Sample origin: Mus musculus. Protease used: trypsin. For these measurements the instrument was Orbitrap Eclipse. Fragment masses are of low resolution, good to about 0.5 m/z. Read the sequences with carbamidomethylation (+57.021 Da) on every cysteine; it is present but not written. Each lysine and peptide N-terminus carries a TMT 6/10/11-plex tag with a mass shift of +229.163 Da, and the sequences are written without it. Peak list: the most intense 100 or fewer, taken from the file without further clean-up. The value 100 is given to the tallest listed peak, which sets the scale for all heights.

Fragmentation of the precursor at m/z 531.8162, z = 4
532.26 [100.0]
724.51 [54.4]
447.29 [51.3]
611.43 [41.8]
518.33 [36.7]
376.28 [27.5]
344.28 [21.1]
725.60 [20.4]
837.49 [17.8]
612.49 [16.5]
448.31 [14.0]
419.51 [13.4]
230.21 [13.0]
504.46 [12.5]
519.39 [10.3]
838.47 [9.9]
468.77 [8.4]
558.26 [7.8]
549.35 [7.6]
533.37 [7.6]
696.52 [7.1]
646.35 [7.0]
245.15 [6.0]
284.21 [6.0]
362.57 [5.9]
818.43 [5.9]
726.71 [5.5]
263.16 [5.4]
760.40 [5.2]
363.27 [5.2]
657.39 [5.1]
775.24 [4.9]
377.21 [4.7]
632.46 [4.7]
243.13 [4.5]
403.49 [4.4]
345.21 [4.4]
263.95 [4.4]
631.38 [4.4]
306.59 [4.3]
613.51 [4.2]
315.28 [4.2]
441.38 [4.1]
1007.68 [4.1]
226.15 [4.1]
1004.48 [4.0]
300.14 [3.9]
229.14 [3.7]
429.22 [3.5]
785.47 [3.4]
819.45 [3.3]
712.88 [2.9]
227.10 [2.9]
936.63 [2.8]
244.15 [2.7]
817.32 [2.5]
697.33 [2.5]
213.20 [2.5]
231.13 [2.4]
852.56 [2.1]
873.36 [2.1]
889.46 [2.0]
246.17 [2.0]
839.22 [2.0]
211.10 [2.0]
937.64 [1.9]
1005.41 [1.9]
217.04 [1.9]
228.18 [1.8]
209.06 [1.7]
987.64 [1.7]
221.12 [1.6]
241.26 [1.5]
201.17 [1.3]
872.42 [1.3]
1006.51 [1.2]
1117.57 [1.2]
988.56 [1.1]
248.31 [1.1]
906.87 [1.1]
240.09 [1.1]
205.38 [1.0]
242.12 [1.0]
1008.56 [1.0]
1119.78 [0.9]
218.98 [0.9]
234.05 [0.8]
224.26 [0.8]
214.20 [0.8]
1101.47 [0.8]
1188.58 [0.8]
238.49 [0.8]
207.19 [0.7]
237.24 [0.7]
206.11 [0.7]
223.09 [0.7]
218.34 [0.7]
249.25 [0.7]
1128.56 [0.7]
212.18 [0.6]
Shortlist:
1. NPLGLIVALDENQAAK: 99%
Mods: only the fixed ones; Backbone bonds with an ion: 14 of 15; Source protein: Sucrase-isomaltase, intestinal (Sis, F8VQM5); Precursor neutral mass: 2123.236 Da
Fragment matches:
* 724.51 = b5
* 447.29 = y2
* 611.43 = b4
* 518.33 = y3
* 376.28 = y1
* 344.28 = b1
* 725.60 = b5 M+1
* 837.49 = b6
* 612.49 = b4 M+1
* 448.31 = y2 M+1
* 419.51 = b6^2
* 504.46 = b8^2
* 519.39 = y3 M+1
* 838.47 = b6 M+1
* 468.77 = b7^2
* 646.35 = y4
* 760.40 = y5
* 377.21 = y1 M+1
* 441.38 = b2
* 1007.68 = b8
* 1004.48 = y7
* 936.63 = b7
* 889.46 = y6
* 937.64 = b7 M+1
* 1005.41 = y7 M+1
* 872.42 = y6-NH3
* 1117.57 = y8
* 1008.56 = b8 M+1